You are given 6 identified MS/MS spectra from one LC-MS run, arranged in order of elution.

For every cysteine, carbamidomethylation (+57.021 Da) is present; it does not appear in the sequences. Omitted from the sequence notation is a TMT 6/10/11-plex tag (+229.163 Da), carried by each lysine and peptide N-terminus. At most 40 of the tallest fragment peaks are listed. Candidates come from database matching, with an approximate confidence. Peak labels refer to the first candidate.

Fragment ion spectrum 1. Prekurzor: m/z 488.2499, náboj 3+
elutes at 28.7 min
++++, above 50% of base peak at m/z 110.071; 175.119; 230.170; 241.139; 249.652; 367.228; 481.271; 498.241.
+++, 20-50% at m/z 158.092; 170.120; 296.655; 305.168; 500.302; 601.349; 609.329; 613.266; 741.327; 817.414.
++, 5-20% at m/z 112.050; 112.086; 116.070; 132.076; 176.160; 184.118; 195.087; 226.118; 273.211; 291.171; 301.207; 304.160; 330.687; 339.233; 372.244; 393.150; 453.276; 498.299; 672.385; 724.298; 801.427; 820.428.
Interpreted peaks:
  175.119 y1
  304.160 y2
  498.241 y4
  613.266 y5
  741.327 y6
  367.228 b1
  184.118 b1(2+)
  481.271 b2
  241.139 b2(2+)
  609.329 b3
  305.168 b3(2+)
  158.092 y1-17
  724.298 y6-17
  296.655 b3-17(2+)
  339.233 a1
  453.276 a2
  195.087 int GH
  110.071 H immonium
  112.086 R-17 immonium
  230.170 whole tag
Suggested sequence: HNQLQDGHER, 99%
Elemental formula: C57[13C]4H96N21[15N]O20 | Calculated monoisotopic mass: 1461.7276 Da | Observed mass: 1461.728 Da

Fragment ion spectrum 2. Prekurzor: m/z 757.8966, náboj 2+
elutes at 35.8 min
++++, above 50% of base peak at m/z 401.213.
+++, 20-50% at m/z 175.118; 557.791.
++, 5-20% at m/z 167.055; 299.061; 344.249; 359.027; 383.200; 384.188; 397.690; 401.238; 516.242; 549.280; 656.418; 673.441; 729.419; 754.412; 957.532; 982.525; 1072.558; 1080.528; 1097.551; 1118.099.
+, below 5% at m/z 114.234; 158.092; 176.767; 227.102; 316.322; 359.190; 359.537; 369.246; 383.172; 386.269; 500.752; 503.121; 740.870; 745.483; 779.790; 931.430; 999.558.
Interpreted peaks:
  175.118 y1
  401.213 y3
  516.242 y4
  386.269 b1
  656.418 b3
  999.558 b6
  557.791 b7(2+)
  158.092 y1-17
  383.200 y3-18
  384.188 y3-17
  754.412 b4-17
  982.525 b6-17
  1097.551 b7-17
  549.280 b7-17(2+)
  227.102 int PE
Suggested sequence: RRNDLDDPER, 98%
Elemental formula: C58[13C]4H104N21[15N]O22 | Calculated monoisotopic mass: 1513.7800 Da | Observed mass: 1513.779 Da

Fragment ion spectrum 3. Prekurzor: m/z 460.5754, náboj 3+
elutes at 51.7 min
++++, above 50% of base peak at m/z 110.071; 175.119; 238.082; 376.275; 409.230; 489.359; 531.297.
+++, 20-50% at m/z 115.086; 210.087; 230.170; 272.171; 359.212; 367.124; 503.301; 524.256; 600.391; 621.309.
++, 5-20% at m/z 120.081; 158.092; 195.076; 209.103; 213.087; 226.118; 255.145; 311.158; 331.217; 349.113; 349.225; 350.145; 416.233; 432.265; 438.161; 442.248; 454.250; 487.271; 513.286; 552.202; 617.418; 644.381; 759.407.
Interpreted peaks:
  175.119 y1
  272.171 y2
  409.230 y3
  524.256 y4
  621.309 y5
  311.158 y5(2+)
  359.212 b1
  531.297 b3
  644.381 b4
  759.407 b5
  158.092 y1-17
  255.145 y2-17
  442.248 b2-18
  513.286 b3-18
  331.217 a1
  432.265 a2
  503.301 a3
  213.087 int DP
  350.145 int PDH
  110.071 H immonium
  230.170 whole tag
Suggested sequence: ETALDPDHPR, 99%
Elemental formula: C56[13C]4H95N16[15N]O20 | Calculated monoisotopic mass: 1378.7044 Da | Observed mass: 1378.704 Da

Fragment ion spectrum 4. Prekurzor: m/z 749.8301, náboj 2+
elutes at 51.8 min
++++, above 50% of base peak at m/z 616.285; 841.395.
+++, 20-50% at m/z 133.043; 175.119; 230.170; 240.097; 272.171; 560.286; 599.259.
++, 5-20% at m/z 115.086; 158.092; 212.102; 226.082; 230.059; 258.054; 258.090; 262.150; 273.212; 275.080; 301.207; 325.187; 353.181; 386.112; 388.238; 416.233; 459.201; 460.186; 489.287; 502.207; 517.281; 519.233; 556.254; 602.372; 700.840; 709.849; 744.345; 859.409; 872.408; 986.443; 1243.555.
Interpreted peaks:
  175.119 y1
  272.171 y2
  301.207 b1
  388.238 b2
  560.286 b4
  158.092 y1-17
  616.285 y6-98
  744.345 y8-98
  841.395 y9-98
  273.212 a1
  700.840 prec-98(2+)
  230.170 whole tag
Suggested sequence: ASGDPGASGMS(+79.97)PR, 85% / ASGDPGAS(+79.97)GMSPR, 15%
The fragments leave the site open.
Elemental formula: C54[13C]4H97N17[15N]O24PS | Calculated monoisotopic mass: 1497.6486 Da | Observed mass: 1497.646 Da

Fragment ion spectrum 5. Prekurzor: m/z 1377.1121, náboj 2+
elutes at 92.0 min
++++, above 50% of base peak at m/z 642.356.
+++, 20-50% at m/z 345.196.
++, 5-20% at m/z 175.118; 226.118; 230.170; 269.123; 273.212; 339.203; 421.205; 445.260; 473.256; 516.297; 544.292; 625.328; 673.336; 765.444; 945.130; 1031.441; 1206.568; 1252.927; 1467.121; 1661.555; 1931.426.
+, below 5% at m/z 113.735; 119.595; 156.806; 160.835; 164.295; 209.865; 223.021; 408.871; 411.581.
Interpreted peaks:
  175.118 y1
  642.356 y5
  345.196 b1
  473.256 b2
  544.292 b3
  673.336 b4
  1031.441 b7
  625.328 y5-17
  445.260 a2
  516.297 a3
  226.118 int PQ
  339.203 int PQL
  230.170 whole tag
Suggested sequence: DQAENEDGAQENTFSMDPQLER, 90%
Elemental formula: C109[13C]4H174N31[15N]O46S | Calculated monoisotopic mass: 2752.2085 Da | Observed mass: 2752.210 Da

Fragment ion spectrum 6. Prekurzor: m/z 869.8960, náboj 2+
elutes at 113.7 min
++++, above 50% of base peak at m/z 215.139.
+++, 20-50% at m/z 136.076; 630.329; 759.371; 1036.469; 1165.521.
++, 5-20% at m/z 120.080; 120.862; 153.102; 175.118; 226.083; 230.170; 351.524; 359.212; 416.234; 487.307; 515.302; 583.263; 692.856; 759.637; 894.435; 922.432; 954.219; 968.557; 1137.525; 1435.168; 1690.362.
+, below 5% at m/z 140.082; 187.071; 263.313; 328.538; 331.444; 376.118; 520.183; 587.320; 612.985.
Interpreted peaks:
  215.139 y2
  359.212 b1
  416.234 b2
  515.302 b3
  630.329 b4
  759.371 b5
  922.432 b6
  1036.469 b7
  1165.521 b8
  487.307 a3
  894.435 a6
  1137.525 a8
  136.076 Y immonium
  230.170 whole tag
Suggested sequence: EGVDEYNEMPMPV, 99%
Elemental formula: C72[13C]4H116N15[15N]O26S2 | Calculated monoisotopic mass: 1737.7793 Da | Observed mass: 1737.777 Da

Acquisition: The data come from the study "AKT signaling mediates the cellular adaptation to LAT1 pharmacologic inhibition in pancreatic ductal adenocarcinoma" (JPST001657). Material from Homo sapiens was analysed. The sample was digested using trypsin. The instrument used was Q Exactive.